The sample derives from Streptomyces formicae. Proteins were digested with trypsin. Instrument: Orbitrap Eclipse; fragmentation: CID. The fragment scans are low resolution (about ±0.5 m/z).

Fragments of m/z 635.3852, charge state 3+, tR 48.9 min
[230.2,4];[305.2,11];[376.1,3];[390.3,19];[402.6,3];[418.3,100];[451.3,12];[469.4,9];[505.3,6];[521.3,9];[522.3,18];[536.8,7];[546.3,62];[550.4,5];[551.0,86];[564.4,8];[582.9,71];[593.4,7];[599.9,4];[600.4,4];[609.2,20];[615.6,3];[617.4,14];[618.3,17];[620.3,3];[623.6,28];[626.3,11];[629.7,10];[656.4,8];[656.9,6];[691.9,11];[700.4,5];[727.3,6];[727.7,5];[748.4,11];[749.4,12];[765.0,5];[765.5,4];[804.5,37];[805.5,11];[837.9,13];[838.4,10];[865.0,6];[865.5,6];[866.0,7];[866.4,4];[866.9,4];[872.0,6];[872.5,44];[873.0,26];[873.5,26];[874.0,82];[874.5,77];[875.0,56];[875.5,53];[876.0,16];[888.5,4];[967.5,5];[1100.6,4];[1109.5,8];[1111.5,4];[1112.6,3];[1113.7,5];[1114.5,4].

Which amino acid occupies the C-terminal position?
It is lysine (K).

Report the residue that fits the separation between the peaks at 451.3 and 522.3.
It works out to 71.0, which fits alanine (A) (residue mass 71.0).

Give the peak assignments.
* 451.3 = y1 +K[TMTpro]
* 522.3 = y2 +A
* 593.4 = y3 +A
* 804.5 = y5 +PN
* 967.5 = y6 +Y
* 700.4 = y7++ +K[TMTpro]
* 765.0 = y8++ +E
* 376.1 = b1 +[TMTpro]-A
* 469.4 = b3++ +EK[TMTpro]
* 1100.6 = b4 +Y
* 551.0 = b4++
* 656.4 = b6++ +PN
* 691.9 = b7++ +A
* 727.7 = b8++ +A
* 629.7 = prec-H2O+++
* 805.5 = y5 iso1

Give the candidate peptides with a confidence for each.
[TMTpro]-AEK[TMTpro]YPNAAK[TMTpro], very high

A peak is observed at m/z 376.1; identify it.
m/z: 376.1 | Ion: b1 | Description: the first residue (A), charge 1+

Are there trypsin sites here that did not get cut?
1 found, after K3.